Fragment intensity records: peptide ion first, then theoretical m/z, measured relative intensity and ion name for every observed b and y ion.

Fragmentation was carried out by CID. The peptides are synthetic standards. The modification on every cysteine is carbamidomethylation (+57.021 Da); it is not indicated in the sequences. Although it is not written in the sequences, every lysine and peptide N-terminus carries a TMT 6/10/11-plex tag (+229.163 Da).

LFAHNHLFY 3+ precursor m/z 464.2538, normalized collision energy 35
182.081 19 y1
329.150 35 y2
349.713 4 b4^2+
406.734 4 b5^2+
415.701 3 y6^2+
442.234 2 y3
475.264 77 b6^2+
490.323 1 b2
531.806 100 b7^2+
561.360 5 b3
605.340 67 b8^2+
693.336 2 y5
698.419 3 b4
812.462 5 b5

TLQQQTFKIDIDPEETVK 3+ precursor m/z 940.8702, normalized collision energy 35
331.218 3 b1
376.276 15 y1
444.302 4 b2
475.344 5 y2
572.361 6 b3
576.392 13 y3
700.419 5 b4
705.434 13 y4
717.429 33 b8^2+
773.971 14 b9^2+
828.478 6 b5
831.485 71 b10^2+
834.477 4 y5
873.008 2 y11^2+
888.027 13 b11^2+
931.530 34 y6
945.540 100 b12^2+
946.543 86 y12^2+
997.067 3 y13^2+
1046.557 10 y7
1058.588 7 b14^2+
1061.096 2 y14^2+
1076.594 4 b7
1123.109 6 b15^2+
1125.125 3 y15^2+
1159.641 21 y8
1173.633 4 b16^2+
1189.154 1 y16^2+
1223.167 4 b17^2+
1245.696 5 y17^2+
1274.668 7 y9
1387.752 3 y10
1661.963 2 b10
1890.074 2 b12

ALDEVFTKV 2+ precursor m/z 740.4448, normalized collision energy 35
301.207 17 b1
414.291 15 b2
475.344 13 y2
476.289 2 y6^2+
529.318 100 b3
576.392 21 y3
658.361 39 b4
681.905 68 b8^2+
723.460 33 y4
757.429 26 b5
822.529 26 y5
904.498 17 b6
951.571 81 y6
1005.545 9 b7
1066.598 24 y7
1179.682 18 y8

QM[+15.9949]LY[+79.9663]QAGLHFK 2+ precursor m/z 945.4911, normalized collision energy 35
358.229 29 b1
376.276 100 y1
415.758 3 y5^2+
451.276 3 y6^2+
505.264 18 b2
515.306 4 y7^2+
523.344 61 y2
618.348 12 b3
636.821 3 y8^2+
660.403 60 y3
684.323 7 b9^2+
693.363 1 y9^2+
766.880 8 y10^2+
773.487 21 y4
830.509 65 y5
861.378 54 b4
901.546 68 y6
989.436 17 b5
1029.604 18 y7
1060.474 28 b6
1117.495 10 b7
1230.579 37 b8
1272.634 19 y8
1367.638 36 b9
1385.718 19 y9
1514.706 32 b10
1532.753 8 y10

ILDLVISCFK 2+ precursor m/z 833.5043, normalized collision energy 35
343.254 16 b1
376.276 15 y1
456.338 16 b2
523.344 13 y2
571.365 100 b3
683.375 16 y3
684.449 38 b4
770.407 56 y4
783.518 58 b5
883.491 52 y5
896.602 33 b6
982.559 31 y6
983.634 18 b7
1095.643 74 y7
1143.665 5 b8
1210.670 22 y8
1290.733 4 b9
1323.754 25 y9

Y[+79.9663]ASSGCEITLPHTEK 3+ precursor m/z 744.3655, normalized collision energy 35
372.216 6 y4^2+
376.276 8 y1
420.742 23 y5^2+
473.200 2 b1
477.285 5 y6^2+
505.318 11 y2
527.808 4 y7^2+
544.237 4 b2
584.350 6 y8^2+
606.366 27 y3
631.269 27 b3
648.872 2 y9^2+
718.301 6 b4
728.887 2 y10^2+
757.398 5 y11^2+
775.323 8 b5
813.365 5 b12^2+
840.478 100 y5
844.430 3 y13^2+
863.889 3 b13^2+
879.948 1 y14^2+
928.410 3 b14^2+
935.353 9 b6
953.562 5 y6
1054.609 6 y7
1064.396 18 b7
1177.480 7 b8
1391.612 5 b10

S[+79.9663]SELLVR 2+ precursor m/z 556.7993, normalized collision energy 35
175.119 35 y1
274.187 28 y2
358.719 1 y6^2+
387.271 46 y3
397.169 36 b1
484.201 2 b2
500.355 100 y4
613.243 53 b3
629.398 15 y5
716.430 75 y6
726.327 48 b4
839.411 69 b5
938.480 60 b6

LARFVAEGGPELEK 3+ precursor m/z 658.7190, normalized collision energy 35
285.700 8 b3^2+
343.254 4 b1
359.234 2 b4^2+
376.276 42 y1
408.768 6 b5^2+
414.291 9 b2
422.753 18 y5^2+
444.287 11 b6^2+
451.263 2 y6^2+
479.774 1 y7^2+
505.318 60 y2
508.808 80 b7^2+
537.319 20 b8^2+
544.295 7 y8^2+
565.830 40 b9^2+
570.393 4 b3
579.814 2 y9^2+
614.356 21 b10^2+
618.402 69 y3
629.348 4 y10^2+
678.877 100 b11^2+
702.882 2 y11^2+
717.461 3 b4
735.419 34 b12^2+
747.445 15 y4
780.933 5 y12^2+
799.941 39 b13^2+
816.529 26 b5
844.498 24 y5
887.566 9 b6
901.519 27 y6
958.541 43 y7
1016.609 12 b7
1073.630 8 b8
1087.583 7 y8
1130.652 20 b9
1158.620 4 y9
1356.747 5 b11
1404.757 2 y11
1469.831 1 b12
1598.874 1 b13